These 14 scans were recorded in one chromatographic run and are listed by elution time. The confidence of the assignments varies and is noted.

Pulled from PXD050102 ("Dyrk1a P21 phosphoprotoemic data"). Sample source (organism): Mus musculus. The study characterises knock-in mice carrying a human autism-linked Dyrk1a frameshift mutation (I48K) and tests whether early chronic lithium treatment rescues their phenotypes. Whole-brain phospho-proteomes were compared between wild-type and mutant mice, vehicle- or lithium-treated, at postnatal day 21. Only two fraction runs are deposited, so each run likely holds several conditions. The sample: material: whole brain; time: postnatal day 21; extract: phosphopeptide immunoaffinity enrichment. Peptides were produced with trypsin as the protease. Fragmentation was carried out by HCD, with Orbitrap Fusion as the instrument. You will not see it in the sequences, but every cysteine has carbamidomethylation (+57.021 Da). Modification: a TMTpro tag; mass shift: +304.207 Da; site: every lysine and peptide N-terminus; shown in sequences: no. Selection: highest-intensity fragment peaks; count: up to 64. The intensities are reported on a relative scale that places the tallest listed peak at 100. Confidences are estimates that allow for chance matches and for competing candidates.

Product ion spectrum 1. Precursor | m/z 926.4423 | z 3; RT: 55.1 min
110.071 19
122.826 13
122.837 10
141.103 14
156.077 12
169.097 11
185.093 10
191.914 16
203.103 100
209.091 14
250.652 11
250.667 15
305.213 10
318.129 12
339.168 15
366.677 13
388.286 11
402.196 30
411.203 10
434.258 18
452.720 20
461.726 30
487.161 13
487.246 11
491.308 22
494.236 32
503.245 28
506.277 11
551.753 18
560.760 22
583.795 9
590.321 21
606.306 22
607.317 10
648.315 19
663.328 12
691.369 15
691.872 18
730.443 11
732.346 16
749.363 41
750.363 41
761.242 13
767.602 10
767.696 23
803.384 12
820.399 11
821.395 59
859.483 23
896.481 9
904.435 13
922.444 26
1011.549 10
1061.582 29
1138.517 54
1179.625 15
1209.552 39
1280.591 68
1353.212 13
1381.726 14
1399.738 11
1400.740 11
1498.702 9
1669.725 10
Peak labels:
203.103,y2 +PS
1061.582,y7
749.363,y11++
820.399,y13++ +AA
434.258,b1 +E
606.306,b3 +GD
663.328,b4 +G
750.363,b5 +S
821.395,b6 +A
922.444,b7 +T
1138.517,b9 +TD
1209.552,b10 +A
1280.591,b11 +A
185.093,y2-H2O
1399.738,y11-H3PO4
732.346,b5-H2O
803.384,b6-H2O
904.435,b7-H2O
141.103,int. AP-CO
169.097,int. AP
318.129,int. TTD
730.443,int. PKAE
859.483,int. PKAEE
305.213,intact tag
1400.740,y11-H3PO4 isotope
Possible sequences:
* EGDGSATTDAAPATS(+79.97)PKAEEPS: 90%
* EGDGSATTDAAPAT(+79.97)SPKAEEPS: 10%
Positional isomers that this scan does not fully resolve.
PTMs: phosphorylation on S15; Molecular formula: C100[13C]14H184N25[15N]4O48P; Mass error: +4.1 ppm; Bond coverage: 11 of 21; Taxon: Mus musculus; Neutral mass: 2776.305 Da

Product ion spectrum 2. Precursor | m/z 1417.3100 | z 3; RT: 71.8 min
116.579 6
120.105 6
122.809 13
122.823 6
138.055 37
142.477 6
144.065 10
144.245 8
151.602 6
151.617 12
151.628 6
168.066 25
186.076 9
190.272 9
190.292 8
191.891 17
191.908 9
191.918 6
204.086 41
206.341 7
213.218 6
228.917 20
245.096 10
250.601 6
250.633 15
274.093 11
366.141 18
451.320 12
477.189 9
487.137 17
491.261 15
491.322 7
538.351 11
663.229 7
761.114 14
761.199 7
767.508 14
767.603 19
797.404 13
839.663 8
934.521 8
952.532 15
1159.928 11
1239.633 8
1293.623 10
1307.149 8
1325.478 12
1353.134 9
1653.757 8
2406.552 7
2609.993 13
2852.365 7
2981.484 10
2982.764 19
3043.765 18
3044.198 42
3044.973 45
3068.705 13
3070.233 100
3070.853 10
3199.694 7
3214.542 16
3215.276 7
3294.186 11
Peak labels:
451.320,y1 +K
538.351,y2 +S
952.532,y6
1239.633,y9 +TDA
1293.623,b9
1653.757,b13
934.521,y6-H2O
797.404,y13-H3PO4++
Possible sequences:
* TNDSTEQNVSDGTPM(+15.99)PDSYPTT(+79.97)PSSTDAPTSESK picked at isotope +1: 25%
* TNDSTEQNVSDGTPM(+15.99)PDSYPTTPSS(+79.97)TDAPTSESK picked at isotope +1: 10%
* TNDSTEQNVSDGTPM(+15.99)PDSYPTTPS(+79.97)STDAPTSESK picked at isotope +1: 5%
* another sequence or form: 60%
Positional isomers that this scan does not fully resolve.
Neutral mass: 4248.908 Da (M+1 peak)

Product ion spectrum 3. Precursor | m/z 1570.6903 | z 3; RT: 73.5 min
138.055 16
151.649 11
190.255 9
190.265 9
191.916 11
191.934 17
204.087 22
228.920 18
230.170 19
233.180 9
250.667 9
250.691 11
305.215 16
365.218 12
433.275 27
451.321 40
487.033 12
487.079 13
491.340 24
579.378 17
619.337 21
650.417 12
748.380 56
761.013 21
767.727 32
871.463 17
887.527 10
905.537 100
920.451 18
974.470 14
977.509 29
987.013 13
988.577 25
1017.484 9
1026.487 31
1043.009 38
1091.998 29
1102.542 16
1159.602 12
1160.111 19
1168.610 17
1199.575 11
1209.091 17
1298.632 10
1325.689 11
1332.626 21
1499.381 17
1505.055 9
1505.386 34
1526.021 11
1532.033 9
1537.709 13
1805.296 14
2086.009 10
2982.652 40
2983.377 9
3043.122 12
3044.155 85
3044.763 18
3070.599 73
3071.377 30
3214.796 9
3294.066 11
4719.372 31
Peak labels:
451.321,y1 +K
579.378,y2 +Q
650.417,y3 +A
905.537,y6 +PGT
1298.632,y9 +PDT(+79.97)
433.275,b1 +Q
619.337,b3 +GE
748.380,b4 +E
974.470,b6 +PE
1102.542,b8 +GA
1332.626,b10 +TE
887.527,y6-H2O
988.577,y7-H3PO4
920.451,y15-H3PO4++
1026.487,y17-H3PO4++
1537.709,prec-H3PO4+++
365.218,int. PPGI
305.215,intact tag
Possible sequences:
* QGEEPEGATESTGNQESCPPGIPDTGS(+79.97)ASRPDT(+79.97)PGTAQK picked at isotope +1: 30%
* QGEEPEGATESTGNQESCPPGIPDTGSAS(+79.97)RPDT(+79.97)PGTAQK picked at isotope +1: 30%
* QGEEPEGATESTGNQESCPPGIPDT(+79.97)GSASRPDT(+79.97)PGTAQK picked at isotope +1: 25%
* another sequence or form: 15%
Positional isomers that this scan does not fully resolve.
Neutral mass: 4709.049 Da (M+1 peak)

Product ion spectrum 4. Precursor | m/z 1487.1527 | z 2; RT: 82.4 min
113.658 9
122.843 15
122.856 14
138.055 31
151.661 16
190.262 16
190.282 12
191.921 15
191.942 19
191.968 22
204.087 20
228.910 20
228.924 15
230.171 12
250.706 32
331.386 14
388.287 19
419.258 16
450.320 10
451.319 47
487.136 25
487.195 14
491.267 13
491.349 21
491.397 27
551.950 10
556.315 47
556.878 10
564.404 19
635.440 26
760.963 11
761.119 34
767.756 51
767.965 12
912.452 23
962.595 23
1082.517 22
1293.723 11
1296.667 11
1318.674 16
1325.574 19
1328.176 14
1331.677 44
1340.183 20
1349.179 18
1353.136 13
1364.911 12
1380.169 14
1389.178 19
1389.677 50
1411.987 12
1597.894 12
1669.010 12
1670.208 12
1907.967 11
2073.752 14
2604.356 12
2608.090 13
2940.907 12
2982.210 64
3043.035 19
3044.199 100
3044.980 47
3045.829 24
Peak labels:
451.319,y1 +K
564.404,y2 +L
635.440,y3 +A
962.595,y8
419.258,b1 +N
556.315,b2 +H
912.452,b6
1082.517,b8-H3PO4
Possible sequences:
* NHPGSDTS(+79.97)PEAEAS(+79.97)S(+79.97)GGGGVALK: 60%
* NHPGSDT(+79.97)SPEAEAS(+79.97)S(+79.97)GGGGVALK: 25%
* another sequence or form: 15%
Positional isomers that this scan does not fully resolve.
Neutral mass: 2972.291 Da

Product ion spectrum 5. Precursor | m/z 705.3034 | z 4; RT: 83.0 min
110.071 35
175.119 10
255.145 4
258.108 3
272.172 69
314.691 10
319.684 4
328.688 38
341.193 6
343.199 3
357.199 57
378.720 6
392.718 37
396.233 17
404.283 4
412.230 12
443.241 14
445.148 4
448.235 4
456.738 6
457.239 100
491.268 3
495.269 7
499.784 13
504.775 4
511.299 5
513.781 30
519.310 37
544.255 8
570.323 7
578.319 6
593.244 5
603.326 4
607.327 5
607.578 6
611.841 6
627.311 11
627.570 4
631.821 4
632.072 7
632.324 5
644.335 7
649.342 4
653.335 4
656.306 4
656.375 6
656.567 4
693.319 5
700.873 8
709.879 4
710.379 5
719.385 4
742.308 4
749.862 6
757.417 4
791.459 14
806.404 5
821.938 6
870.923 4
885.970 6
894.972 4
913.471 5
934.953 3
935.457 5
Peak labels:
175.119,y1 +R
272.172,y2 +P
404.283,b1 +V
519.310,b2 +D
656.375,b3 +H
328.688,b3++
357.199,b4++ +G
392.718,b5++ +A
913.471,b6 +E
457.239,b6++
513.781,b7++ +I
570.323,b8++ +I
255.145,y2-NH3
341.193,y3-H3PO4
412.230,y4-H3PO4
511.299,y5-H3PO4
593.244,y10-H3PO4++
319.684,b3-H2O++
448.235,b6-H2O++
504.775,b7-H2O++
611.841,b9-H2O++
719.385,b11-H3PO4++
258.108,int. GAE
343.199,int. ITQ
110.071,imm H
Possible sequences:
* VDHGAEIITQS(+79.97)PSRS(+79.97)S(+79.97)VAS(+79.97)PR: 20%
* VDHGAEIITQS(+79.97)PS(+79.97)RSS(+79.97)VAS(+79.97)PR: 15%
* VDHGAEIITQS(+79.97)PS(+79.97)RS(+79.97)SVAS(+79.97)PR: 15%
* VDHGAEIIT(+79.97)QSPSRS(+79.97)S(+79.97)VAS(+79.97)PR: 15%
* another sequence or form: 35%
Positional isomers that this scan does not fully resolve.
Neutral mass: 2817.184 Da

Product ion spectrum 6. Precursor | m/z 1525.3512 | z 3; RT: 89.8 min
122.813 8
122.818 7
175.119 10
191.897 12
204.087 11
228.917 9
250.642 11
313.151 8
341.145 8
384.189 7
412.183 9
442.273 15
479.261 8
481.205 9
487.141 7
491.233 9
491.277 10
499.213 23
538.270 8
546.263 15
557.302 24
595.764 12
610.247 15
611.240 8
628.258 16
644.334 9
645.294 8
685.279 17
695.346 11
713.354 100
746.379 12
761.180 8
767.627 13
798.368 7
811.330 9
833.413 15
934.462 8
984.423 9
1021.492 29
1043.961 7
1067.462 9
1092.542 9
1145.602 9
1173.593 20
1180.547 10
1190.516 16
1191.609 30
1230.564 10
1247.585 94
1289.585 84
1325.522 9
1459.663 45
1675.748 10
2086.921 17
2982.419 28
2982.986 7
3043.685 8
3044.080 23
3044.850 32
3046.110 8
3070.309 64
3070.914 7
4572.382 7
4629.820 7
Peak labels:
175.119,y1 +R
546.263,y4 +NQE
746.379,y6 +SL
833.413,y7 +S
934.462,y8 +T
1021.492,y9 +S
1247.585,y11 +PE
1459.663,y13 +PD
1675.748,y15 +SE
442.273,b1 +H
557.302,b2 +D
644.334,b3 +S
811.330,b4 +S(+79.97)
1190.516,b8
595.764,b8++
1289.585,b9 +V
645.294,b9++
2086.921,b17
1043.961,b17++
1230.564,y11-NH3
713.354,b4-H3PO4
1092.542,b8-H3PO4
1191.609,b9-H3PO4
313.151,int. PNT
341.145,int. PEN
384.189,int. PNTA
412.183,int. PENA
479.261,int. PPNAV
499.213,int. PNTAD
628.258,int. PNTADE
Possible sequences:
* HDSS(+79.97)PPNAVPNTADEGIADTLPENASEPDPESTSSLNQER picked at isotope +1: 70%
* HDSS(+79.97)PPNAVPN(+0.98)TADEGIADTLPENASEPDPESTSSLNQER: 15%
The 1 Da shift has two readings: isotope or deamidation.
Taxon: Mus musculus; Neutral mass: 4573.032 Da (M+1 peak)

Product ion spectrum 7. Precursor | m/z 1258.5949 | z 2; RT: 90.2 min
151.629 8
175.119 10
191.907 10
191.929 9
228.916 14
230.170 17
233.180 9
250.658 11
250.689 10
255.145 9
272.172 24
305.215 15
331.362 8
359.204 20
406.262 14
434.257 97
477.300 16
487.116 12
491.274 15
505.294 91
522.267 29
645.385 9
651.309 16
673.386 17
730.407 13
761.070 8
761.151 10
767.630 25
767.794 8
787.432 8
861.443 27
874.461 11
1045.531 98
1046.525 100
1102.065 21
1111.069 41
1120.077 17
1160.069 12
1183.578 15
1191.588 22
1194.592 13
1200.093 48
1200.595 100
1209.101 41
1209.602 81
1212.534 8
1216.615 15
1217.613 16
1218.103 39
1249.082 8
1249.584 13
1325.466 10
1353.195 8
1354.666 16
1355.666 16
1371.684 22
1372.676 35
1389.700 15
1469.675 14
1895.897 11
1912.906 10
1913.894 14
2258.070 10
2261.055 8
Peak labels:
175.119,y1 +R
272.172,y2 +P
359.204,y3 +S
522.267,y4 +Y
651.309,y5 +E
861.443,y7 +PL
1045.531,y9 +PS
1212.534,y10 +S(+79.97)
1469.675,y13 +GLS
434.257,b1 +E
505.294,b2 +A
673.386,b4 +PA
730.407,b5 +G
787.432,b6 +G
874.461,b7 +S
1216.615,b11
255.145,y2-NH3
1371.684,y13-H3PO4
1912.906,y20-H3PO4
1372.676,b13-H3PO4
406.262,a1
477.300,a2
1209.101,prec-H3PO4++
1249.082,prec-H2O++
1249.584,prec-NH3++
305.215,intact tag
1209.602,prec-H3PO4++ isotope
1217.613,b11 isotope
1913.894,y20-H3PO4 isotope
Possible sequences:
* EAPAGGSGDGLSS(+79.97)PSPLEYSPR picked at isotope +1: 95%
PTMs: phosphorylation on S13; Molecular formula: C98[13C]7H165N26[15N]2O41P; Bond coverage: 16 of 21; Taxon: Mus musculus; Neutral mass: 2515.175 Da (M+1 peak)

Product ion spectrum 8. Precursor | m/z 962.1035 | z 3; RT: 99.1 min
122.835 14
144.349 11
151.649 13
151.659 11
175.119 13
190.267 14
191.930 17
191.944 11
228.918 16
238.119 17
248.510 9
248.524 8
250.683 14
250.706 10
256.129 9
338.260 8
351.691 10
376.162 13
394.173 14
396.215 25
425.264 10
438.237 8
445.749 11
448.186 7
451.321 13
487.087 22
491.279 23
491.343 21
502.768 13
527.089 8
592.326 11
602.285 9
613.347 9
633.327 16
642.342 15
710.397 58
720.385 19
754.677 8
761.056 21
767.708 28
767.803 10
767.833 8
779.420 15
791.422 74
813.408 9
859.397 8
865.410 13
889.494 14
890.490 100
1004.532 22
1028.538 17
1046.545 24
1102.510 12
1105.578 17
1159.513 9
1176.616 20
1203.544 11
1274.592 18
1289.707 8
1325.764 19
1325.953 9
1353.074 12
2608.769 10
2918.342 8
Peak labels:
175.119,y1 +R
425.264,y3 +HL
613.347,y5 +ST
710.397,y6 +P
491.279,b2 +AD
592.326,b3 +T
720.385,b4 +Q
791.422,b5 +A
890.490,b6 +V
779.420,y7-H3PO4
1102.510,y10-H3PO4
1203.544,y11-H3PO4
602.285,y11-H3PO4++
1274.592,y12-H3PO4
1046.545,b8-H3PO4
238.119,int. PAS-H2O
256.129,int. PAS
Possible sequences:
* ADTQAVSS(+79.97)PASLATGS(+79.97)VS(+79.97)PSTHLR: 55%
* ADTQAVS(+79.97)SPASLATGS(+79.97)VS(+79.97)PSTHLR: 25%
* ADTQAVSSPAS(+79.97)LATGS(+79.97)VS(+79.97)PSTHLR: 10%
Positional isomers that this scan does not fully resolve.
Taxon: Mus musculus; Neutral mass: 2883.289 Da

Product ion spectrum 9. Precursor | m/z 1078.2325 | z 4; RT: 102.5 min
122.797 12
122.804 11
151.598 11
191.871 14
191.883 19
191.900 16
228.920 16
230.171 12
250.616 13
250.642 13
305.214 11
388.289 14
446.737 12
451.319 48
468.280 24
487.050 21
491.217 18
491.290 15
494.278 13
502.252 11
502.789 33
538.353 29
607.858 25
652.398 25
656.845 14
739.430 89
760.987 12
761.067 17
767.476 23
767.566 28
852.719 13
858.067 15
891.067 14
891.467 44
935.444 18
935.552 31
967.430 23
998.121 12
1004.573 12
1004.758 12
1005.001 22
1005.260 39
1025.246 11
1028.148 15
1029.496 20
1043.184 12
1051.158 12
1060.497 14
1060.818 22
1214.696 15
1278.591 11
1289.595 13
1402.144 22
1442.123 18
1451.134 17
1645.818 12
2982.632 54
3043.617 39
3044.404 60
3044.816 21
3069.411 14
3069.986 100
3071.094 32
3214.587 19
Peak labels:
451.319,y1 +K
538.353,y2 +S
652.398,y3 +N
739.430,y4 +S
935.552,y6 +PV
468.280,y6++
656.845,y9++ +PLS(+79.97)
1004.573,y7-H3PO4
502.789,y7-H3PO4++
607.858,y9-H3PO4++
891.467,b6-H3PO4
305.214,intact tag
Possible sequences:
* MESLGS(+79.97)PRT(+79.97)EEDRENTQIDDTEPLS(+79.97)PVSNSK: 30%
* MESLGS(+79.97)PRTEEDRENT(+79.97)QIDDTEPLS(+79.97)PVSNSK: 30%
* MESLGS(+79.97)PRTEEDRENTQIDDT(+79.97)EPLS(+79.97)PVSNSK: 15%
* another sequence or form: 25%
Positional isomers that this scan does not fully resolve.
Neutral mass: 4308.901 Da

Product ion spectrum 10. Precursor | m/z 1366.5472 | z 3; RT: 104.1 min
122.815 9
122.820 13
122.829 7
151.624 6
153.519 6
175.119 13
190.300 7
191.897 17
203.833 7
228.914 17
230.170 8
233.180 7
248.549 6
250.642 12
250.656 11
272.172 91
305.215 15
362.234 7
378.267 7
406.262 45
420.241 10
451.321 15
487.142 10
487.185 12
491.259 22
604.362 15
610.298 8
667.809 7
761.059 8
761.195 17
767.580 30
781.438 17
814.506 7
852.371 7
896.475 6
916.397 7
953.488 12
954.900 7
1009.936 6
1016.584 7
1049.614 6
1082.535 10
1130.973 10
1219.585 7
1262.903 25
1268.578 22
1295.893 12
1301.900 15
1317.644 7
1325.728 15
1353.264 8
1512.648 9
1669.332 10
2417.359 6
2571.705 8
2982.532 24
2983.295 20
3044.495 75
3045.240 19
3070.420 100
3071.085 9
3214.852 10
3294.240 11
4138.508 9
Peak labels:
451.321,y1 +K
781.438,y4 +SEN
896.475,y5 +D
953.488,y6 +G
1082.535,y7 +E
1219.585,y8 +H
610.298,y8++
667.809,y9++ +D
406.262,b1 +T
604.362,b3 +PT
814.506,b5 +PL
1016.584,b7 +MA
852.371,y12-H2O++
378.267,a1
305.215,intact tag
Possible sequences:
* TPTPLMANDS(+79.97)T(+79.97)ETS(+79.97)EAGEEEEDHEGDSENK: 30%
* TPTPLMANDS(+79.97)TET(+79.97)S(+79.97)EAGEEEEDHEGDSENK: 30%
* TPTPLMANDS(+79.97)T(+79.97)ET(+79.97)SEAGEEEEDHEGDSENK: 15%
* TPTPLMANDST(+79.97)ET(+79.97)S(+79.97)EAGEEEEDHEGDSENK: 10%
* another sequence or form: 15%
Positional isomers that this scan does not fully resolve.
Neutral mass: 4096.620 Da

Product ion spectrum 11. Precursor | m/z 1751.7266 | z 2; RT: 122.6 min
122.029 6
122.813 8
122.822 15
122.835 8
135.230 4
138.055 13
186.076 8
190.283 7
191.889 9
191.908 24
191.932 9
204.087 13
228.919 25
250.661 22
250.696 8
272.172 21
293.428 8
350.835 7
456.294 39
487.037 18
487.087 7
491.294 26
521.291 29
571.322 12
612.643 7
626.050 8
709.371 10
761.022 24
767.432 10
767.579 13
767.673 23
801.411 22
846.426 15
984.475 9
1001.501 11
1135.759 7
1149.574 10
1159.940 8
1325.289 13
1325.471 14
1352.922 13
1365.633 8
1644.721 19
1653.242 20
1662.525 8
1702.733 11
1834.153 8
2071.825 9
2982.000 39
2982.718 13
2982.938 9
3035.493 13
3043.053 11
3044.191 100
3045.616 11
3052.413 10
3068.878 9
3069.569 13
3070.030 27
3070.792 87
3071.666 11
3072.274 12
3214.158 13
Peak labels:
272.172,y2 +PR
456.294,y4 +IA
571.322,y5 +D
801.411,y7 +TE
1001.501,y9 +AE
521.291,b2 +TD
709.371,b4 +ST
846.426,b5 +H
984.475,y9-NH3
Possible sequences:
* TDSTHS(+79.97)SNESEYTFSS(+79.97)EFAETEDIAPR picked at isotope +1: 5%
* TDSTHS(+79.97)SNES(+79.97)EYTFSSEFAETEDIAPR picked at isotope +1: 5%
* TDSTHS(+79.97)S(+79.97)NESEYTFSSEFAETEDIAPR picked at isotope +1: 5%
* TDSTHSS(+79.97)NESEYTFSS(+79.97)EFAETEDIAPR picked at isotope +1: 5%
* another sequence or form: 80%
Positional isomers that this scan does not fully resolve.
Neutral mass: 3501.439 Da (M+1 peak)

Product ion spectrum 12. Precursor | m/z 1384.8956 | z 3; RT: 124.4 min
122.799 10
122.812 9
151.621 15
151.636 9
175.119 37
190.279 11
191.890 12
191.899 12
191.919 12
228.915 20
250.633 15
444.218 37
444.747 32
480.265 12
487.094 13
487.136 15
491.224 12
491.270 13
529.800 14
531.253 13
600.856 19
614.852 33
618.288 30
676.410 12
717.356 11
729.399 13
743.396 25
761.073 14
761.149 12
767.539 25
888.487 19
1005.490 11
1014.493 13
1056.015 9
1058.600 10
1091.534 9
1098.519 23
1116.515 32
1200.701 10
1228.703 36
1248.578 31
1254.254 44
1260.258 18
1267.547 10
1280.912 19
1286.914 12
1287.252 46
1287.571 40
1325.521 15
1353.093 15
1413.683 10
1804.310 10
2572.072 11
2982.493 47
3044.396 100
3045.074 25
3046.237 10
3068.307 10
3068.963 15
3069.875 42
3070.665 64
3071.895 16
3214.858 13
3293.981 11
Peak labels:
175.119,y1 +R
444.218,y4 +PGD
531.253,y5 +S
618.288,y6 +S
717.356,y7 +V
676.410,b4
888.487,b6 +PD
444.747,b6++
480.265,b7++ +A
1058.600,b8 +V
529.800,b8++
1228.703,b10 +GL
614.852,b10++
743.396,b12++ +PC
1098.519,y12-H3PO4
1005.490,b18-H3PO4++
1056.015,b19-H3PO4++
1091.534,b20-H3PO4++
1200.701,a10
Possible sequences:
* SAGRPDAVGLPCPGGS(+79.97)EDTAS(+79.97)DVS(+79.97)EPS(+79.97)GSAVSSPGDR: 25%
* SAGRPDAVGLPCPGGSEDT(+79.97)AS(+79.97)DVS(+79.97)EPS(+79.97)GSAVSSPGDR: 20%
* SAGRPDAVGLPCPGGS(+79.97)EDTAS(+79.97)DVS(+79.97)EPSGS(+79.97)AVSSPGDR: 20%
* SAGRPDAVGLPCPGGSEDT(+79.97)AS(+79.97)DVS(+79.97)EPSGS(+79.97)AVSSPGDR: 15%
* another sequence or form: 20%
Positional isomers that this scan does not fully resolve.
Neutral mass: 4151.665 Da

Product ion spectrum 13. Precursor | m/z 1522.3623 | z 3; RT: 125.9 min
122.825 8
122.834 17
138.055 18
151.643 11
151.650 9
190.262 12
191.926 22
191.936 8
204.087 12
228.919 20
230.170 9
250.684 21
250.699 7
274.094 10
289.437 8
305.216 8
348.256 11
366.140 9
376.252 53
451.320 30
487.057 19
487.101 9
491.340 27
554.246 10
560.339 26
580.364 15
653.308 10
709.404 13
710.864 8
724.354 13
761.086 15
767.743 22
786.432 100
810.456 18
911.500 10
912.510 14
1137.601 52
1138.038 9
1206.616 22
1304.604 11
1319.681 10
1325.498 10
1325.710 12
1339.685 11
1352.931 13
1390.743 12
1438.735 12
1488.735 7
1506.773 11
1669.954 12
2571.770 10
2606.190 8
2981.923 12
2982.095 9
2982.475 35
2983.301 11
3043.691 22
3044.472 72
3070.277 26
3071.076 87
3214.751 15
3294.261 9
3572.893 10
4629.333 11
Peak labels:
451.320,y1 +K
580.364,y2 +E
709.404,y3 +E
810.456,y4 +T
911.500,y5 +T
1137.601,y7 +PE
1304.604,y8 +S(+79.97)
1488.735,y10 +AL
376.252,b1 +A
560.339,b3 +PS
786.432,b5 +PE
1339.685,b10
1438.735,b11 +V
1206.616,y8-H3PO4
1390.743,y10-H3PO4
348.256,a1
554.246,int. PPTEE
305.216,intact tag
912.510,y5 isotope
Possible sequences:
* APSPEPPTEEVAAETNST(+79.97)PDDLEAQDALS(+79.97)PETTEEK picked at isotope +1: 50%
* APSPEPPTEEVAAETNS(+79.97)TPDDLEAQDALS(+79.97)PETTEEK picked at isotope +1: 25%
* APSPEPPTEEVAAET(+79.97)NSTPDDLEAQDALS(+79.97)PETTEEK picked at isotope +1: 15%
* another sequence or form: 10%
Positional isomers that this scan does not fully resolve.
Taxon: Mus musculus; Neutral mass: 4564.065 Da (M+1 peak)

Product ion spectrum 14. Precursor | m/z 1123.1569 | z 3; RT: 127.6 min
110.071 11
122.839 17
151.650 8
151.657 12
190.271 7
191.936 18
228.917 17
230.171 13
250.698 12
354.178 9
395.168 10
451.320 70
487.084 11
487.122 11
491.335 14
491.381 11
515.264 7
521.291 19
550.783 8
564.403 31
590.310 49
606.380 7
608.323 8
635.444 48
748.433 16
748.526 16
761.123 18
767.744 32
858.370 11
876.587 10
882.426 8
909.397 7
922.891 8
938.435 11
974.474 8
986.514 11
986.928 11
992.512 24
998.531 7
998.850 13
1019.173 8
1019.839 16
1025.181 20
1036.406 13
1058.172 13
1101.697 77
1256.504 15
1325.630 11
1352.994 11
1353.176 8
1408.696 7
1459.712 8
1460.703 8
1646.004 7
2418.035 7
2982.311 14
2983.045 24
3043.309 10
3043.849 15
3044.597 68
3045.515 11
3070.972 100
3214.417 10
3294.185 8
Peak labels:
451.320,y1 +K
564.403,y2 +I
635.444,y3 +A
748.526,y4 +I
876.587,y5 +Q
1101.697,y7 +PQ
748.433,y10++ +HEQ
521.291,b2 +SE
608.323,b3 +S
590.310,b3-H2O
974.474,b7-H3PO4
1256.504,b9-H3PO4
354.178,int. QPQ
395.168,int. HEQ
110.071,imm H
Possible sequences:
* SESPT(+79.97)ADS(+79.97)DAS(+79.97)S(+79.97)LHEQPQQIAIK: 65%
* SES(+79.97)PTADS(+79.97)DAS(+79.97)S(+79.97)LHEQPQQIAIK: 30%
Positional isomers that this scan does not fully resolve.
Taxon: Mus musculus; Neutral mass: 3366.449 Da